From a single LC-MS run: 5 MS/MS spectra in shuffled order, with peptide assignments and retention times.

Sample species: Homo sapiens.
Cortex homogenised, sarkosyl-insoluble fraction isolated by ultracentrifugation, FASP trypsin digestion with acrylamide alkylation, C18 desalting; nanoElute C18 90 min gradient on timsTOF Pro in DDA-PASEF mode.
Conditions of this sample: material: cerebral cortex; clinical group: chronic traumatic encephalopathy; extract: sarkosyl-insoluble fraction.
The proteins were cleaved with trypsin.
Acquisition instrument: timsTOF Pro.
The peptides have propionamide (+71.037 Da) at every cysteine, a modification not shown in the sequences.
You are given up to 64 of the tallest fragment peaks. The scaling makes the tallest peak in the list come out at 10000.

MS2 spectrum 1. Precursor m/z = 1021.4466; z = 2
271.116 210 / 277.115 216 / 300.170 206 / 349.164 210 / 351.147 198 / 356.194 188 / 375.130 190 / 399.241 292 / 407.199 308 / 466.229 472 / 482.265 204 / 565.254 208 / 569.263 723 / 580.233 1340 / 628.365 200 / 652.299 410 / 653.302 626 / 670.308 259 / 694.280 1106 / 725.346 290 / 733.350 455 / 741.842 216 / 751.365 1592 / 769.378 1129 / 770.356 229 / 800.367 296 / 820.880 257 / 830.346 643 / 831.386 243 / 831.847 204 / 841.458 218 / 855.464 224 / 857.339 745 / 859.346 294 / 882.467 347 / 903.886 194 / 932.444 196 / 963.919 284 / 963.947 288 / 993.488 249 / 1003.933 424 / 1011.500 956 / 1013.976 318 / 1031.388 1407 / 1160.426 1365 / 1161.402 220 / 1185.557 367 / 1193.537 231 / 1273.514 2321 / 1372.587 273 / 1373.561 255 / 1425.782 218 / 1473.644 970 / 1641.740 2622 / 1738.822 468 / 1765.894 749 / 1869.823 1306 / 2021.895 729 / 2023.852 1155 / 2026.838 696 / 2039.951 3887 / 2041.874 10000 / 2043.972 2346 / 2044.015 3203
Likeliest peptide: DGPLGETVLECYNCGCR (confidence 99%)
Fragment assignments: y2 (349.164); y4 (580.233); y5 (694.280); y6 (857.339); y7 (1031.388); y8 (1160.426); y9 (1273.514); y10 (1372.587); y11 (1473.644); y13(2+) (830.346); y15 (1869.823); y16(2+) (963.919); b6 (569.263); b7 (670.308); b8 (769.378); b9 (882.467); b10 (1011.500); b11 (1185.557); b7-H2O (652.299); b8-H2O (751.365); b10-H2O (993.488); parent (2041.874)
Elution time: 66.2 minutes

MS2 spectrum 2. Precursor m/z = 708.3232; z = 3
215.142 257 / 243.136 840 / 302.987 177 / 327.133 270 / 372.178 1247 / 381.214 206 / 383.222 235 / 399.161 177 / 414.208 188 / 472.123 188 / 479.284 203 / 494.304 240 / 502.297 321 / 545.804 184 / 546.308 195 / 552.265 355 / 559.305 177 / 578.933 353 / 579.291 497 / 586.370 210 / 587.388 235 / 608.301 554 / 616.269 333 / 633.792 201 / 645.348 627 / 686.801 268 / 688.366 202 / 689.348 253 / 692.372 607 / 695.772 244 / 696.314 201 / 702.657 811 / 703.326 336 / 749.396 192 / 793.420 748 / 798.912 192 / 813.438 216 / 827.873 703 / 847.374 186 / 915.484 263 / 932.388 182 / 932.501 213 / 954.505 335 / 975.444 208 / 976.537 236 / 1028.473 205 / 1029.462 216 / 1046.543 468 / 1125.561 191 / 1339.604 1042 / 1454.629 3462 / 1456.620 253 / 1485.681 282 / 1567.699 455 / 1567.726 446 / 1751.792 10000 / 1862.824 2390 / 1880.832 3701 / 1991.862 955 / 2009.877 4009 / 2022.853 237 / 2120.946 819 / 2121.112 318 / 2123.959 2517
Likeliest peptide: IEEPSIDCHEFEELFSK (confidence 99%)
Fragment assignments: y3 (381.214); y4 (494.304); y10 (1339.604); y11 (1454.629); y12 (1567.699); y13(2+) (827.873); y14 (1751.792); y15 (1880.832); y16 (2009.877); b2 (243.136); b3 (372.178); y15-H2O (1862.824); y16-H2O (1991.862); a2 (215.142); parent-NH3(3+) (702.657)
Elution time: 81.0 minutes

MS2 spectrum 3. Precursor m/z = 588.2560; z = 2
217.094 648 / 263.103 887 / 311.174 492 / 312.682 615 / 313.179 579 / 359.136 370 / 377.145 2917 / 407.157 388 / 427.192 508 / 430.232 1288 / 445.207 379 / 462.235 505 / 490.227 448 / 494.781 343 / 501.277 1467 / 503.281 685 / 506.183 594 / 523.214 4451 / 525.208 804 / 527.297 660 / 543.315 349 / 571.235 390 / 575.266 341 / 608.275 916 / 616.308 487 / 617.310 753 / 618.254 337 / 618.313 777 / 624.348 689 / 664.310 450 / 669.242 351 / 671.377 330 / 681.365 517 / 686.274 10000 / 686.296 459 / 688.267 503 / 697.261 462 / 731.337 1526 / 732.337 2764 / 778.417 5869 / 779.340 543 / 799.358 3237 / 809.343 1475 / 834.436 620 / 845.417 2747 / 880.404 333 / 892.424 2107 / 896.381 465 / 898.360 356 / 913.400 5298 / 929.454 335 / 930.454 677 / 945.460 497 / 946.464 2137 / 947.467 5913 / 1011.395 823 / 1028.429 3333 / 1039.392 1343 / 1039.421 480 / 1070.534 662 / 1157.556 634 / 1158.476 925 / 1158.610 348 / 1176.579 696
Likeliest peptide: FDNLYCCR (confidence 99%)
Fragment assignments: y3 (523.214); y4 (686.274); y5 (799.358); y6 (913.400); y7 (1028.429); b2 (263.103); b3 (377.145); b4 (490.227); y3-NH3 (506.183); y4-NH3 (669.242); y6-NH3 (896.381); y7-NH3 (1011.395); b3-H2O (359.136); a4 (462.235)
Elution time: 35.1 minutes

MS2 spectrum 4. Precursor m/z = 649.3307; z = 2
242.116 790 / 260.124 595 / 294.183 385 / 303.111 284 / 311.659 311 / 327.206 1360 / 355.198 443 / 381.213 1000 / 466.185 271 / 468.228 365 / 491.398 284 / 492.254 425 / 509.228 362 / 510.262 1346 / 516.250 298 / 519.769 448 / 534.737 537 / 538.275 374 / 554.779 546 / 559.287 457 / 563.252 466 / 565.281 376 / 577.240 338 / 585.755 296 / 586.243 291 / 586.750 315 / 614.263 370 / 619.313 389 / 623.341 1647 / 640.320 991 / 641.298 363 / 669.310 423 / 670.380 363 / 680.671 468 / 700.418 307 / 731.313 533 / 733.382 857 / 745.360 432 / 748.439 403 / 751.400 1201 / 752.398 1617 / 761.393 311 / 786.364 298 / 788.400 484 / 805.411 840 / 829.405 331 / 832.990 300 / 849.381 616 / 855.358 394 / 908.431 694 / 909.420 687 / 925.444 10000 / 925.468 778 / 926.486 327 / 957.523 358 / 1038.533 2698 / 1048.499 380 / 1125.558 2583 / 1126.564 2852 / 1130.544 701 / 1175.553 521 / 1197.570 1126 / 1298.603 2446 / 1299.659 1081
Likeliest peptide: TASLCQLESFK (confidence 99%)
Fragment assignments: y2 (294.183); y3 (381.213); y4 (510.262); y5 (623.341); y6 (751.400); y7 (925.444); y8 (1038.533); y8(2+) (519.769); y9 (1125.558); b3 (260.124); b7 (788.400); y6-H2O (733.382); y7-NH3 (908.431); y9-NH3(2+) (554.779); b3-H2O (242.116); b4-H2O (355.198); parent-H2O(2+) (640.320); int(CQ) (303.111); y9 isotope (1126.564)
Elution time: 54.1 minutes

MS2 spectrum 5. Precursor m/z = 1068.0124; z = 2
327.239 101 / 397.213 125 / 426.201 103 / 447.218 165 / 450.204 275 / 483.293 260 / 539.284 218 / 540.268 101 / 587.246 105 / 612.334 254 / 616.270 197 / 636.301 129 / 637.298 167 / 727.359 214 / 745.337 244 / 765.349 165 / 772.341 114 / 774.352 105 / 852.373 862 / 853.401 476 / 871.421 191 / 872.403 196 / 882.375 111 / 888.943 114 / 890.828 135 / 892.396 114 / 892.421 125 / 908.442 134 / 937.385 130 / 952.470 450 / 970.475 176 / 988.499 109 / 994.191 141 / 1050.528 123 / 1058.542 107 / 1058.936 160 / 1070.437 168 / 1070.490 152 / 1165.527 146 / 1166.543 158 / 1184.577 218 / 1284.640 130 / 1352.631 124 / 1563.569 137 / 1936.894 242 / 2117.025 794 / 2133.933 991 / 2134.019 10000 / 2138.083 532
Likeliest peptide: VVGVQEDGSVVDVSESVECK (confidence 99%)
Fragment assignments: y3 (450.204); y5 (636.301); y6 (765.349); y7 (852.373); y10 (1165.527); y18 (1936.894); b5 (483.293); b6 (612.334); b7 (727.359); b9 (871.421); b10 (970.475); b12 (1184.577); y16-NH3(2+) (882.375); b9-H2O (853.401); b10-H2O (952.470)
Elution time: 57.4 minutes